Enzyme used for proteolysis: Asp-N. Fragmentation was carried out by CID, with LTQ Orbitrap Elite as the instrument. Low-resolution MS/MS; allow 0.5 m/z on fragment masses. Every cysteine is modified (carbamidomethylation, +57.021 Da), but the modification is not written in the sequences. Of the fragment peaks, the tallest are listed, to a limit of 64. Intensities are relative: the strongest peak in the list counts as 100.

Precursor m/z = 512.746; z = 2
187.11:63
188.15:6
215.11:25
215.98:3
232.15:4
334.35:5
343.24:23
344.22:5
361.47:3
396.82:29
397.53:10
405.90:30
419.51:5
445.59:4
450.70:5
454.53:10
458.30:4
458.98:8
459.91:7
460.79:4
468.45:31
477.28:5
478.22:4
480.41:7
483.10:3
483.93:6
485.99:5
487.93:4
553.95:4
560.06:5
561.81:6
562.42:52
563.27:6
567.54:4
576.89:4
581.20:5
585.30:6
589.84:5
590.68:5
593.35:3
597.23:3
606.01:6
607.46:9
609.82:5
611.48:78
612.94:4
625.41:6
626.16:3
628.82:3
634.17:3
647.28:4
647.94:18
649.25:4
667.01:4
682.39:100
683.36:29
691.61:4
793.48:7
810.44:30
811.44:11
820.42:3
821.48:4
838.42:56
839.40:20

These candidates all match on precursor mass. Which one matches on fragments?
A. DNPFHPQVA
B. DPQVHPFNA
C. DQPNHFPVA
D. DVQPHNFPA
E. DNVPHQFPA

Option D. Matched b and y ions per candidate: 2 for A, 4 for B, 1 for C, 13 for D and 7 for E.

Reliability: confident, 99%
Interpreted peaks:
334.35 → y3
585.30 → y5
682.39 → y6
810.44 → y7
405.90 → y7(2+)
215.11 → b2
343.24 → b3
838.42 → b7
468.45 → b8(2+)
820.42 → b7-H2O
821.48 → b7-NH3
187.11 → y2 or a2
683.36 → y6 isotope
811.44 → y7 isotope
839.40 → b7 isotope